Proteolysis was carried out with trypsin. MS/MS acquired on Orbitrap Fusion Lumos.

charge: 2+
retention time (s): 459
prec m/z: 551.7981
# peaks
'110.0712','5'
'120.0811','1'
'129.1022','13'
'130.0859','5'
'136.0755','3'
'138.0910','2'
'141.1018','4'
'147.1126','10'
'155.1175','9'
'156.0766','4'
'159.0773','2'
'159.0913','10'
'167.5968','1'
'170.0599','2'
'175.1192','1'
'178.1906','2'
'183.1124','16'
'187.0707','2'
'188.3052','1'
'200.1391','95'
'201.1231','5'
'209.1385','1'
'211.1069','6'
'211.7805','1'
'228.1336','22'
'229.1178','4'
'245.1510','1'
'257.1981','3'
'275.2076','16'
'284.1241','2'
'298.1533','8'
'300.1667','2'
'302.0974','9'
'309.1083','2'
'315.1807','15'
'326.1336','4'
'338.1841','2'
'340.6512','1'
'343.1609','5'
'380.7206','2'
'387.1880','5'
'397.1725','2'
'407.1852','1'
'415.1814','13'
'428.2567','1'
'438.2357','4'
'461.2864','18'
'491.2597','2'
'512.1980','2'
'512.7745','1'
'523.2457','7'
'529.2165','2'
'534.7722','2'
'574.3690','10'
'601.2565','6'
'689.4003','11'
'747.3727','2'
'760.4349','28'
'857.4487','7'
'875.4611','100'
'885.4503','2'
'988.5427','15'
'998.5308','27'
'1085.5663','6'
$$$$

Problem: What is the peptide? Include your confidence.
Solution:
1) NLDADIWKK | 99%

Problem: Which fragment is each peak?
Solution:
147.1126	y(1) +K
275.2076	y(2) +K
461.2864	y(3) +W
574.3690	y(4) +I
689.4003	y(5) +D
760.4349	y(6) +A
380.7206	y(6)^2+
875.4611	y(7) +D
438.2357	y(7)^2+
988.5427	y(8) +L
228.1336	b(2) +NL
343.1609	b(3) +D
129.1022	y(1)-18
130.0859	y(1)-17
257.1981	y(2)-18
857.4487	y(7)-18
211.1069	b(2)-17
326.1336	b(3)-17
397.1725	b(4)-17
512.1980	b(5)-17
200.1391	a(2)
159.0773	int(DA-28)
187.0707	int(DA)
201.1231	int(LD-28)
229.1178	int(LD)
302.0974	int(DAD)
315.1807	int(WK)
415.1814	int(LDAD)
159.0913	immonium W